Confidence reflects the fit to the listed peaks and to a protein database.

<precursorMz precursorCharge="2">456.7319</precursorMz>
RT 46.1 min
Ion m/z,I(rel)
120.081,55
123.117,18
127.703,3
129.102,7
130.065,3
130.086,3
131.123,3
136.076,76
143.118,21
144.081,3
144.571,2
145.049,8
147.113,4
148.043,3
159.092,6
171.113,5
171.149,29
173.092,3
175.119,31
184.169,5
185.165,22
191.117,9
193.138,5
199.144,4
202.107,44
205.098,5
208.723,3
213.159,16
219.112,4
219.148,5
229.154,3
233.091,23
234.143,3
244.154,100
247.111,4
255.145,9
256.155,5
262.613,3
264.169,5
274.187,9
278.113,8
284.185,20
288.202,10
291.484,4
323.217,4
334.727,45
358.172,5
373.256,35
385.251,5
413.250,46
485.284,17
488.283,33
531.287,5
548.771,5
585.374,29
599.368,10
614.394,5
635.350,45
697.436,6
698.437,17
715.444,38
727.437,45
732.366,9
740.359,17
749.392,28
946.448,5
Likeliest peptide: YNFDVVR - 99%
Chemical formula: C42H61N11O12; Intensity explained: 31%; Bond coverage: 6 of 6; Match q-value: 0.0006; Source protein: cytochrome-c oxidase (THSYN_08760, A0A2K8U621); Protein positions: 9-15; Observed mass: 911.449 Da; Residues whose order the peaks leave open: none
What each peak is: 120.081 is F immonium | 136.076 is Y immonium | 175.119 is y1 | 274.187 is y2 | 278.113 is b2 | 373.256 is y3 | 488.283 is y4 | 635.350 is y5 | 732.366 is y6-NH3 | 749.392 is y6

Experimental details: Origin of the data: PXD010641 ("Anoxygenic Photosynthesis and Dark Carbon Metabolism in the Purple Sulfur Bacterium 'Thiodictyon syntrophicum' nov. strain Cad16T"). The sample was prepared from Candidatus Thiodictyon syntrophicum str. Cad16. Sample conditions: strain: Cad16T; genome: GCA_002813775.1; material: cells from in situ dialysis bag culture; medium: autotrophic Pfennig's medium II; setting: Lake Cadagno chemocline, in situ. enzyme=trypsin. The spectra come from Q Exactive, and fragmentation was by HCD.